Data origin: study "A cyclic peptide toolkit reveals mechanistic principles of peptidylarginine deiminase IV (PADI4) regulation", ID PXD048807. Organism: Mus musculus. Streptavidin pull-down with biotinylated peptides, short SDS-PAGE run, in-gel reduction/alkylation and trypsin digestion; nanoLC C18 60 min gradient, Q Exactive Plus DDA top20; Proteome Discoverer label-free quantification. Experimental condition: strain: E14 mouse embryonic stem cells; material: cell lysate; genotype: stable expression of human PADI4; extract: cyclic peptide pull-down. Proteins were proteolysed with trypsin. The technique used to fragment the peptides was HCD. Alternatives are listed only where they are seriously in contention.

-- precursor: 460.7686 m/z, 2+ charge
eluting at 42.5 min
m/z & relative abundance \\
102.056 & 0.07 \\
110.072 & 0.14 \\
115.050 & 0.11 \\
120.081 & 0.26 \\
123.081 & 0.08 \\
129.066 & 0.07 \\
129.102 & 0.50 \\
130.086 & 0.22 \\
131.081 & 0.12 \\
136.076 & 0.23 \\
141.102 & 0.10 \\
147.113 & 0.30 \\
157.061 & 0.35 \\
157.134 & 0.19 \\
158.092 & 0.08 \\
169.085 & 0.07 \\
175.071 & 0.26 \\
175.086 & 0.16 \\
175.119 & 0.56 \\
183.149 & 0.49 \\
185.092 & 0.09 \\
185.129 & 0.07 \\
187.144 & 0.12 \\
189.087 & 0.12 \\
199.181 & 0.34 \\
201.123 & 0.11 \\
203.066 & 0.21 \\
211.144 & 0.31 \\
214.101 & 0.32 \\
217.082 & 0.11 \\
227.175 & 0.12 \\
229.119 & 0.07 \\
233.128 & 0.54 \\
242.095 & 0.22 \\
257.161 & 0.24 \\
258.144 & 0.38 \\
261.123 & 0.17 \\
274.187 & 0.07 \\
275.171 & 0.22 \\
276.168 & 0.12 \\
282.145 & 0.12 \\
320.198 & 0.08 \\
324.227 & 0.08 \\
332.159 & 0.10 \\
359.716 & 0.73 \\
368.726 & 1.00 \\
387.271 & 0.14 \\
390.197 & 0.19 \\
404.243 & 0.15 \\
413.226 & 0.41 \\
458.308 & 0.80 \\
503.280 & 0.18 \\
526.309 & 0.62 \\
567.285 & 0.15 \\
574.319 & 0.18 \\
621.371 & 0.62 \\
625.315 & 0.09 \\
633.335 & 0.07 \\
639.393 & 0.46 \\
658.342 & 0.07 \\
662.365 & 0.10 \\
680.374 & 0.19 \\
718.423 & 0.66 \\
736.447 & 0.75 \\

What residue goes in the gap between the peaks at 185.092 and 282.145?
The difference is 97.053, which corresponds to proline (P), residue mass 97.053.

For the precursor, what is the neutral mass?
Subtract 1.00728 from the m/z and multiply the result by 2: 919.523 Da.

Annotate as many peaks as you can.
175.119 y1 +R; 276.168 y2 +T; 413.226 y3 +H; 526.309 y4 +L; 639.393 y5 +L; 320.198 y5^2; 736.447 y6 +P; 368.726 y6^2; 404.243 y7^2 +A; 185.092 b2 +[Acetyl]-AA; 282.145 b3 +P; 158.092 y1-NH3; 183.149 internal PL-CO; 199.181 internal LL-CO; 211.144 internal PL; 227.175 internal LL; 324.227 internal PLL; 110.072 imm(H)

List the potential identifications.
[Acetyl]-AAPLLHTR (prob. 99%)